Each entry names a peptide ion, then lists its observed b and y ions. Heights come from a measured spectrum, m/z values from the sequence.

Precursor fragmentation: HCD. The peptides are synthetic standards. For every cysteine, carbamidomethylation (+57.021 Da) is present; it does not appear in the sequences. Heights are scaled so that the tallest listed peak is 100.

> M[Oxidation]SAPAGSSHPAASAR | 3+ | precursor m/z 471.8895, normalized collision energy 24
235.07 26 b2
286.66 5 y6(2+)
306.11 15 b3
355.19 1 y7(2+)
398.71 2 y8(2+)
404.23 1 y4
421.68 1 b9(2+)
442.22 1 y9(2+)
470.73 8 y10(2+)
506.25 11 y11(2+)
554.78 100 y12(2+)
572.32 15 y6
590.30 18 y13(2+)
633.81 7 y14(2+)
709.37 1 y7
796.41 2 y8
842.35 1 b9
940.46 1 y10
1011.50 2 y11

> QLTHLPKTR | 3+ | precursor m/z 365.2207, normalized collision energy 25
175.12 7 y1
202.63 1 y3(2+)
242.15 1 b2
251.16 47 y4(2+)
276.17 13 y2
307.70 19 y5(2+)
343.20 1 b3
376.23 24 y6(2+)
404.26 13 y3
426.76 44 y7(2+)
480.26 4 b4
483.30 9 y8(2+)
501.31 100 y4
614.40 14 y5
751.46 1 y6

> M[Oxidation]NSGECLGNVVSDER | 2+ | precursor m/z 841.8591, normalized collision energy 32
175.12 20 y1
262.09 57 b2
304.16 79 y2
349.12 20 b3
406.14 5 b4
419.19 12 y3
506.22 59 y4
535.18 10 b5
574.77 2 y10(2+)
605.29 50 y5
695.21 3 b6
704.36 21 y6
818.40 19 y7
865.32 3 b8
875.42 100 y8
979.36 3 b9
988.51 35 y9
1078.43 3 b10
1148.54 44 y10
1277.58 13 y11
1334.60 35 y12
1421.63 25 y13
1535.68 3 y14

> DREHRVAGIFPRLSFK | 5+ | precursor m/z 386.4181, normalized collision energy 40
147.11 51 y1
232.12 9 b5(3+)
265.14 3 b6(3+)
269.62 5 b4(2+)
272.14 10 b2
288.82 3 b7(3+)
294.18 9 y2
307.83 1 b8(3+)
325.70 2 y5(2+)
347.67 50 b5(2+)
374.23 44 y6(2+)
381.21 7 y3
397.21 8 b6(2+)
401.18 8 b3
432.73 20 b7(2+)
461.24 100 b8(2+)
464.28 1 y12(3+)
478.93 5 b12(3+)
494.30 4 y4
517.78 10 b9(2+)
538.24 7 b4
591.31 3 b10(2+)
650.40 2 y5
747.45 10 y6
894.52 2 y7
921.46 2 b8

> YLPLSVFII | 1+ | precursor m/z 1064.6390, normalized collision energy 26
487.29 19 b4
574.32 22 b5
673.39 51 b6
788.49 100 y7
820.46 86 b7

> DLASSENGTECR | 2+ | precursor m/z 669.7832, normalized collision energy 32
175.12 8 y1
229.12 100 b2
300.16 34 b3
335.15 18 y2
387.19 5 b4
464.19 11 y3
476.69 2 y8(2+)
520.21 4 y9(2+)
565.24 10 y4
603.26 3 b6
612.27 2 y11(2+)
622.26 36 y5
736.30 55 y6
865.35 33 y7
952.38 61 y8
1039.41 94 y9
1110.45 55 y10

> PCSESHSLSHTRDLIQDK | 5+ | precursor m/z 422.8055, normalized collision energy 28
147.11 52 y1
258.09 19 b2
262.14 39 y2
349.63 28 b6(2+)
375.87 18 y9(3+)
390.20 27 y3
393.15 20 b7(2+)
471.59 27 y12(3+)
474.17 26 b4
493.21 31 b9(2+)
494.77 59 y8(2+)
498.88 96 b13(3+)
517.27 29 y13(3+)
536.58 100 b14(3+)
546.28 25 y14(3+)
563.30 24 y9(2+)
574.27 31 b15(3+)
606.82 32 y10(2+)
618.31 16 y16(3+)
706.88 21 y12(2+)
804.37 15 b14(2+)

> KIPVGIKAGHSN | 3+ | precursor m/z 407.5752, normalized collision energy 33
133.06 21 y1
220.09 30 y2
242.19 15 b2
243.11 1 y5(2+)
307.16 10 y6(2+)
339.24 28 b3
357.15 12 y3
363.70 2 y7(2+)
392.21 12 y8(2+)
414.17 13 y4
441.74 18 y9(2+)
485.21 35 y5
490.27 100 y10(2+)
495.33 9 b5
501.32 2 b10(2+)
546.81 8 y11(2+)
608.41 1 b6
613.31 33 y6
726.39 6 y7
783.41 57 y8
882.48 15 y9
979.53 2 y10

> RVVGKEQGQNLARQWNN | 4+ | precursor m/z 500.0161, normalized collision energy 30
133.06 100 y1
247.10 9 y2
256.18 11 b2
335.21 5 b6(2+)
355.25 23 b3
359.17 4 y5(2+)
399.24 7 b7(2+)
412.27 9 b4
427.75 8 b8(2+)
479.61 26 b13(3+)
491.78 45 b9(2+)
522.29 50 b14(3+)
540.36 5 b5
548.80 100 b10(2+)
584.32 25 b15(3+)
605.34 12 b11(2+)
622.33 87 b16(3+)
717.34 11 y5
718.91 8 b13(2+)
782.94 18 b14(2+)
797.46 6 b7
875.98 5 b15(2+)

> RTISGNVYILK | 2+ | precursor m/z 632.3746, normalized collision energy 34
147.11 43 y1
258.15 1 b5(2+)
258.16 1 b2
260.20 48 y2
315.17 5 b6(2+)
364.71 15 b7(2+)
371.24 2 b3
373.28 10 y3
446.24 7 b8(2+)
458.27 2 b4
502.78 2 b9(2+)
515.29 2 b5
536.34 4 y4
559.32 1 b10(2+)
629.34 50 b6
635.41 1 y5
728.40 100 b7
806.48 1 y7
891.47 94 b8
893.51 1 y8
1004.55 53 b9
1006.59 1 y9
1107.64 1 y10
1117.64 17 b10

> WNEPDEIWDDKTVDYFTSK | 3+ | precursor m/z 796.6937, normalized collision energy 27
147.11 3 y1
234.14 9 y2
301.13 23 b2
335.19 10 y3
430.17 13 b3
482.26 5 y4
544.78 3 y9(2+)
602.30 10 y10(2+)
645.32 18 y5
659.81 6 y11(2+)
752.85 26 y12(2+)
760.35 15 y6
809.39 14 y13(2+)
859.42 11 y7
873.91 11 y14(2+)
884.38 2 b7
931.43 13 y15(2+)
960.47 15 y8
979.95 100 y16(2+)
1027.44 2 b16(2+)
1044.48 19 y17(2+)
1088.56 5 y9
1101.50 22 y18(2+)
1121.48 4 b18(2+)
1203.59 8 y10
1318.62 10 y11
1504.70 12 y12

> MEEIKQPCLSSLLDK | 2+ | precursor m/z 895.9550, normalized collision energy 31
147.11 8 y1
261.09 31 b2
262.14 17 y2
375.22 12 y3
390.13 82 b3
488.31 5 y4
503.22 21 b4
508.73 1 b8(2+)
516.77 1 y9(2+)
565.27 1 b9(2+)
575.34 8 y5
580.80 1 y10(2+)
608.79 1 b10(2+)
631.31 7 b5
644.85 11 y11(2+)
652.30 1 b11(2+)
662.37 11 y6
701.39 8 y12(2+)
708.85 1 b12(2+)
759.37 41 b6
765.39 1 b13(2+)
765.91 7 y13(2+)
775.46 4 y7
822.90 1 b14(2+)
830.43 2 y14(2+)
856.42 2 b7
935.49 4 y8
1016.45 1 b8
1032.54 100 y9
1129.54 3 b9
1160.60 19 y10
1216.57 1 b10
1288.69 21 y11
1303.60 1 b11
1401.78 4 y12
1416.69 2 b12
1529.77 2 b13
1530.82 3 y13
1644.80 2 b14
1659.86 1 y14

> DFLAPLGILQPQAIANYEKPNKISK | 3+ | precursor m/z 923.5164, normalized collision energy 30
147.11 1 y1
234.14 4 y2
263.10 100 b2
347.23 3 y3
376.19 87 b3
447.22 19 b4
475.32 1 y4
544.28 2 b5
646.35 1 y11(2+)
686.42 22 y6
702.90 1 y12(2+)
714.38 2 b7
738.41 2 y13(2+)
802.44 1 y14(2+)
814.51 7 y7
827.47 3 b8
850.97 48 y15(2+)
915.00 9 y16(2+)
943.56 4 y8
971.54 19 y17(2+)
1028.08 4 y18(2+)
1056.59 21 y19(2+)
1106.62 4 y9
1113.14 6 y20(2+)
1147.61 1 b21(2+)
1161.66 57 y21(2+)
1197.18 6 y22(2+)
1220.66 4 y10
1291.70 9 y11
1293.72 2 b12
1404.78 3 y12
1475.82 3 y13
1700.93 19 y15
1828.99 2 y16